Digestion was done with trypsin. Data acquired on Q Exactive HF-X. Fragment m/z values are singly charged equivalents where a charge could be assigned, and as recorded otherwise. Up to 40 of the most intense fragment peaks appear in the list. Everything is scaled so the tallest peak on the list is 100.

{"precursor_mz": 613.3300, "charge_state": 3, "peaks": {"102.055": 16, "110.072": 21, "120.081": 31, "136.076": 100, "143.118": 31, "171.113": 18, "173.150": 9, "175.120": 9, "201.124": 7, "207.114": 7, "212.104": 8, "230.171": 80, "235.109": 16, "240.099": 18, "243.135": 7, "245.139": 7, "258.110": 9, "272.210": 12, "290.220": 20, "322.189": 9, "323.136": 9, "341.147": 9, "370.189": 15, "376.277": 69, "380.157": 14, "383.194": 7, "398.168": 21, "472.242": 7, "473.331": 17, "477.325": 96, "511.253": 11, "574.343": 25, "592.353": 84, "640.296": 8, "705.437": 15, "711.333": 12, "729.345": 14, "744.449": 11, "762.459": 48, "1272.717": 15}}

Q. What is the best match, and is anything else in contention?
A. {"EQTGLEAYALGLDTK(tmt)": "very strong"}

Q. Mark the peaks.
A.
mz,ion
376.28,y(1)+ +K(tmt)
477.33,y(2)+ +T
592.35,y(3)+ +D
705.44,y(4)+ +L
762.46,y(5)+ +G
258.11,b(2)+ +EQ
729.35,b(7)+
574.34,y(3)-H2O+
744.45,y(5)-H2O+
240.10,b(2)-H2O+
341.15,b(3)-H2O+
398.17,b(4)-H2O+
511.25,b(5)-H2O+
640.30,b(6)-H2O+
711.33,b(7)-H2O+
102.06,a(1)+
143.12,int GL-CO
171.11,int GL
207.11,int AY-CO
235.11,int AY
243.14,int LE
136.08,Imm-Y
230.17,whole tag